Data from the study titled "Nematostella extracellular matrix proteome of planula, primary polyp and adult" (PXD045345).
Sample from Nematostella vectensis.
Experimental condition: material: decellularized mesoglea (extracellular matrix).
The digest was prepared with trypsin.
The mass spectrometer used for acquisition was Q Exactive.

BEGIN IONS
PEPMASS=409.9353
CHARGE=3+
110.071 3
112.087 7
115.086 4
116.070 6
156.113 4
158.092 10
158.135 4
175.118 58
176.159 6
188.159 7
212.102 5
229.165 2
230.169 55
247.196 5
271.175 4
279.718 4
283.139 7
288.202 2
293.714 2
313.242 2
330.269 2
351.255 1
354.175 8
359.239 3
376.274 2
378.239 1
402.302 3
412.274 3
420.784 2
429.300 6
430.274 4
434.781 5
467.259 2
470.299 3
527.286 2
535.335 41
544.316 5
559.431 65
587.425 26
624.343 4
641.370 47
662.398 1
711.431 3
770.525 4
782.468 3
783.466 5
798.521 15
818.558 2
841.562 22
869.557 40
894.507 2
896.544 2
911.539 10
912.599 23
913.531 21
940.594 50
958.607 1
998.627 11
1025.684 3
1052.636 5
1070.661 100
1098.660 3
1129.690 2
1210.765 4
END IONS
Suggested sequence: (+229.16)-K(+229.16)PNAAIR
Confidence in the match: 99%
Runners-up: none
PTMs: a TMT 6/10/11-plex tag on the N-terminus and a TMT 6/10/11-plex tag on K1; Molecular formula: C49[13C]8H100N14[15N]2O13; Error: -2.0 ppm; Protein match: Hsp70-interacting protein N-terminal domain-containing protein (NEMVEDRAFT_v1g79755, A7RFM8); Neutral mass: 1226.784 Da; Residues the ladder does not order: none
Peak labels:
559.431: a1
175.118: y1
230.169: intact tag
940.594: b5
641.370: y6
869.557: b4
587.425: b1
912.599: a5
841.562: a4
798.521: b3
158.092: y1-NH3
354.175: internal PNAA
283.139: internal PNA
112.087: immonium R-NH3
544.316: y5
212.102: internal PN
271.175: y2-NH3
624.343: y6-NH3
770.525: a3
430.274: y4
359.239: y3
288.202: y2
467.259: internal PNAAI
527.286: y5-NH3